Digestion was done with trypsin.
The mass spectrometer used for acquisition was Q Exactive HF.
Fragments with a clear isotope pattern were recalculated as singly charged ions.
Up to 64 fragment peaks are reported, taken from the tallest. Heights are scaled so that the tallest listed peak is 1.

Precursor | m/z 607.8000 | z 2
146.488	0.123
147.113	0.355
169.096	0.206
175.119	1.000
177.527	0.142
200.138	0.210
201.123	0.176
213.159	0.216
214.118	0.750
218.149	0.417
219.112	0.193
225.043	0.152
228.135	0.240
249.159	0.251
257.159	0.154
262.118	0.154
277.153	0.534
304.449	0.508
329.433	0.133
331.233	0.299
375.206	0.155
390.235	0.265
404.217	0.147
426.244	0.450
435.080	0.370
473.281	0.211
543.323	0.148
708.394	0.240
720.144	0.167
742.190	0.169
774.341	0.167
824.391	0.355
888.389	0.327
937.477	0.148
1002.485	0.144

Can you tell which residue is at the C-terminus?
Residue: arginine (R).

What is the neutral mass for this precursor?
Result 1213.585 Da; calc: (m/z − 1.00728) × 2.

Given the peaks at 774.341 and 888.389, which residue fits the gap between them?
Taking the difference yields 114.048, in agreement with asparagine (N), residue mass 114.043.

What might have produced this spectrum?
#1 VNINNSM[+15.9949]PPGR, high

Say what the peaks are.
y_1+ 175.119
y_4+ 426.244
y_7+ 774.341
y_8+ 888.389
b_2+ 214.118
y_8-CH4SO+ 824.391
y_9-CH4SO+ 937.477

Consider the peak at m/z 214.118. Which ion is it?
m/z 214.118 is labelled b_2+, which refers to the first 2 residues (VN), charge 1+.

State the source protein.
CREB-binding protein (CREBBP, Q92793), residues 1975 to 1985.

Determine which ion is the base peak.
The signal at m/z 175.119 corresponds to y_1+, namely the last residue (R), charge 1+.